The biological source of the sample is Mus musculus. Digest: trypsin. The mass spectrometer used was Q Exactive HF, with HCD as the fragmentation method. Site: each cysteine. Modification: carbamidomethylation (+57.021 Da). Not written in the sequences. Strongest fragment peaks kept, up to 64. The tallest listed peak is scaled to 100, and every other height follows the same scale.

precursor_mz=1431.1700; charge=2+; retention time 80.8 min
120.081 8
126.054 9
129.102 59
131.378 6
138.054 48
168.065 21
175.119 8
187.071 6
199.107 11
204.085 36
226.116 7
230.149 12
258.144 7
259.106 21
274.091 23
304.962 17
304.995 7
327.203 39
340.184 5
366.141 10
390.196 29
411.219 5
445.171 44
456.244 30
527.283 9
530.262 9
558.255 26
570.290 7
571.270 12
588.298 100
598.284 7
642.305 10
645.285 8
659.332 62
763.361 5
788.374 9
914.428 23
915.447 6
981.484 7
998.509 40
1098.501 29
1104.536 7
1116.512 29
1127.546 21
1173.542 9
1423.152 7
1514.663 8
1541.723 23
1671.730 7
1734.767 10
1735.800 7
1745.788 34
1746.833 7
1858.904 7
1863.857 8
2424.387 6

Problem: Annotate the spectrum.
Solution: y3 +KEN at 390.196 | y5 +PT at 588.298 | y6 +A at 659.332 | y7 +E at 788.374 | y9 +PL at 998.509 | y10 +E at 1127.546 | y14 at 1541.723 | y16 +GF at 1745.788 | y17 +L at 1858.904 | b2 +(-17.03)-QF at 259.106 | b4 +EG at 445.171 | b5 +L at 558.255 | b6 +S at 645.285 | b10 at 1116.512 | b11 +G at 1173.542 | b16 at 1734.767 | y5-18 at 570.290 | y5-17 at 571.270 | y6-17 at 642.305 | y9-17 at 981.484 | b10-18 at 1098.501 | a5 at 530.262 | int. EG at 187.071 | int. PT at 199.107 | int. TK at 230.149 | int. KE at 258.144 | int. PTK at 327.203 | int. EPL at 340.184 | int. PLEA at 411.219 | int. PTKE at 456.244 | imm F at 120.081

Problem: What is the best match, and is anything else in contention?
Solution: {"(-17.03)-QFEGLSDDKLGFGLEDEPLEAPTKEN": 0.99}

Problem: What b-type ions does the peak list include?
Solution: b2, b4, b5, b6, b10, b11 and b16.